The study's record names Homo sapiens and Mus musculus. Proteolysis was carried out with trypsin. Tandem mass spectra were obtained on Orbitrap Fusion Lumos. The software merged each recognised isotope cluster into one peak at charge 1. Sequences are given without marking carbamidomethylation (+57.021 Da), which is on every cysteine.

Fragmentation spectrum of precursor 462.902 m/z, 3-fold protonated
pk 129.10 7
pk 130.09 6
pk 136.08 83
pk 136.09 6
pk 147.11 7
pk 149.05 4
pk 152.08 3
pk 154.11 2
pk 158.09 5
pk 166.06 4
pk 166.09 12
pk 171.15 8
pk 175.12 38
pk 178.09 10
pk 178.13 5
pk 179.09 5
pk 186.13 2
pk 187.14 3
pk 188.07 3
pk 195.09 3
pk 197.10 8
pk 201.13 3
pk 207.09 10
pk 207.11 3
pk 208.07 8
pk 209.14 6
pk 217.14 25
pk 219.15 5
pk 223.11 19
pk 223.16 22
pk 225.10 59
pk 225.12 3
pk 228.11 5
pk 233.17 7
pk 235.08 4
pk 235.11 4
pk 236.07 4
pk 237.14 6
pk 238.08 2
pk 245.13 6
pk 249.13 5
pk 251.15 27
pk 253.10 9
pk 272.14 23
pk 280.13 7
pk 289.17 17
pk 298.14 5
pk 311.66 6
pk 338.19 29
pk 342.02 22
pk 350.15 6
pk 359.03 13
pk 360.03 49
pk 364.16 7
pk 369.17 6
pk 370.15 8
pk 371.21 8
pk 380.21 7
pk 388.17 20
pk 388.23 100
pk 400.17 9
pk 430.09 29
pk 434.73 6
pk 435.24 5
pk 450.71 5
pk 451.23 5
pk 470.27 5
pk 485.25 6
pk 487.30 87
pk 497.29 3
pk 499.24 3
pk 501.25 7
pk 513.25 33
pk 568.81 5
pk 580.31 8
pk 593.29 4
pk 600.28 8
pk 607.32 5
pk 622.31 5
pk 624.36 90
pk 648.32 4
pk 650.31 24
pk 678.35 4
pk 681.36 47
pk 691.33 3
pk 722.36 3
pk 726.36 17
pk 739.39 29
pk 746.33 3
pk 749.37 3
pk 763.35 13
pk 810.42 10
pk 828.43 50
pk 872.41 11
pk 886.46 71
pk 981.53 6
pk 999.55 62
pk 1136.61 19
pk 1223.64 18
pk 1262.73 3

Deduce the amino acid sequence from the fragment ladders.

Charge 3+ and m/z 462.902 put the neutral mass of the precursor at 1385.684 Da.

Start at 19.018 (water plus a proton) and follow the y series from the C-terminus:
y1 175.12: +156.10 = R
y2 289.17: +114.05 = N
y3 388.23: +99.06 = V
y4 487.30: +99.07 = V
y5 624.36: +137.06 = H
y6 739.39: +115.03 = D
y7 886.46: +147.07 = F
y8 999.55: +113.09 = L/I
y9 1136.61: +137.06 = H
y10 1223.64: +87.03 = S
Remainder from the last y ion to MH+: 163.05 = Y

b series, N-terminal end first, starting from the mass of a proton (1.007):
b(n) 388.17: +387.16 = a stretch of undetermined residues
b(n) 501.25: +113.08 = L/I
b(n) 648.32: +147.07 = F
b(n) 763.35: +115.03 = D

The assignment is YSHLFDHVVNR, and calculation gives its mass as 1385.684 Da. Caveat: nothing in these steps tells L from I.

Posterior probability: 0.99
Fragment ions: [(175.12, "y1"), (289.17, "y2"), (388.23, "y3"), (487.30, "y4"), (624.36, "y5"), (739.39, "y6"), (886.46, "y7"), (999.55, "y8"), (1136.61, "y9"), (568.81, "y9++"), (1223.64, "y10"), (388.17, "b3"), (501.25, "b4"), (648.32, "b5"), (763.35, "b6"), (450.71, "b7++"), (158.09, "y1-NH3"), (272.14, "y2-NH3"), (371.21, "y3-NH3"), (470.27, "y4-NH3"), (722.36, "y6-NH3"), (434.73, "y7-H2O++"), (981.53, "y8-H2O"), (370.15, "b3-H2O"), (223.11, "a2"), (197.10, "int SH-CO"), (207.09, "int SH-H2O"), (209.14, "int HV-CO"), (223.16, "int HL-CO"), (225.10, "int SH"), (237.14, "int HV"), (251.15, "int HL"), (253.10, "int DH"), (338.19, "int SHL"), (400.17, "int FDH"), (451.23, "int DHVV"), (485.25, "int SHLF"), (513.25, "int HLFD"), (136.08, "imm Y")]